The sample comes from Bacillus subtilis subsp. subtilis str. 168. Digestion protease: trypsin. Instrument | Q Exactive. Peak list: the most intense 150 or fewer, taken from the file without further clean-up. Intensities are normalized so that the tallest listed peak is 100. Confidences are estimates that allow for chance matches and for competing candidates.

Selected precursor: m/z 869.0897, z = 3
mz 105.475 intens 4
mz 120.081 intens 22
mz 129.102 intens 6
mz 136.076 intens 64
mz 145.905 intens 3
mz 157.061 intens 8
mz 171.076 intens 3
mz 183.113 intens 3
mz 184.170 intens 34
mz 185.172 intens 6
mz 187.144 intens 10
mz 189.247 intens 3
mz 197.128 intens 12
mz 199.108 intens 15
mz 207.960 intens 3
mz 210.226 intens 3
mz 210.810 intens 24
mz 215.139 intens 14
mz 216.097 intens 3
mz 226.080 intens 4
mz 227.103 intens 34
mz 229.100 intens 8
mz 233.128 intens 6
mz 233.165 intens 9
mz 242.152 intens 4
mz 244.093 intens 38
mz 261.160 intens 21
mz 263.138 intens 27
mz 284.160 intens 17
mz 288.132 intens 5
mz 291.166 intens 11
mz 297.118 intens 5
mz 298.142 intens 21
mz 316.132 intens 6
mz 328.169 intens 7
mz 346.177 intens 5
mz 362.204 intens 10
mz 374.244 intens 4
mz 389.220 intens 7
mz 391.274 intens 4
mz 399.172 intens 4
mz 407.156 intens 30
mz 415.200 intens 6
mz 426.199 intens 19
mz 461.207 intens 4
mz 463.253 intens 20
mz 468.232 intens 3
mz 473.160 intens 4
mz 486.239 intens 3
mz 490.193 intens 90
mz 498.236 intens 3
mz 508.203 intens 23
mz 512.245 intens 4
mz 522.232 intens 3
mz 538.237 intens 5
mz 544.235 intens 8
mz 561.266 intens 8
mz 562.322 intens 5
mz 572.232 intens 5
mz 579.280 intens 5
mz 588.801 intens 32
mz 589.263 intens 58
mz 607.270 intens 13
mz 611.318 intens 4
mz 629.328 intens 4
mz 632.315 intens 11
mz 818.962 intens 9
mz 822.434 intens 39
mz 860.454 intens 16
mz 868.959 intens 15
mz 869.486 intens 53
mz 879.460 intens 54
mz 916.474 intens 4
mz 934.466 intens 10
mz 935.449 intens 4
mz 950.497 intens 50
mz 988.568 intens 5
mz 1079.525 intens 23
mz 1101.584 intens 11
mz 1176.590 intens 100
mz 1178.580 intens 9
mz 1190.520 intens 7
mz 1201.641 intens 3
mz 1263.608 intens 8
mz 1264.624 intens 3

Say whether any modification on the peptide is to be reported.
Modifications to report: none.

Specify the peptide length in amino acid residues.
The peptide is 26 residues long.

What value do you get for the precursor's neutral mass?
The neutral mass is 2604.247 Da, from (m/z − 1.00728) × 3.

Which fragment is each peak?
1176.590 -> y12, 136.076 -> immonium Y, 879.460 -> y9, 950.497 -> y10, 822.434 -> y8, 227.103 -> PE internal, 588.801 -> y12^2, 263.138 -> YV internal, 1079.525 -> y11, 120.081 -> immonium F, 298.142 -> PEA internal, 463.253 -> y5, 284.160 -> b3-H2O, 199.108 -> PE-CO internal, 215.139 -> b2, 197.128 -> b2-H2O, 632.315 -> y13^2, 291.166 -> y3, 362.204 -> y4, 934.466 -> b9, 187.144 -> a2, 229.100 -> PM internal, 1263.608 -> y13, 328.169 -> PMV internal, 316.132 -> SPM internal, 415.200 -> SPMV internal, 129.102 -> y1-H2O, 562.322 -> y6, 512.245 -> b5-H2O, 629.328 -> b6, 611.318 -> b6-H2O, 916.474 -> b9-H2O, 216.097 -> AGS internal, 486.239 -> PMVGT internal

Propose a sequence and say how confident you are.
#1 ITSPMVGTFYASSSPEAGPYVTAGSK	confident

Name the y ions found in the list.
y3, y4, y5, y6, y8, y9, y10, y11, y12 and y13.

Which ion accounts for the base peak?
The m/z 1176.590 peak is y12, meaning the last 12 residues (PEAGPYVTAGSK), charge 1+.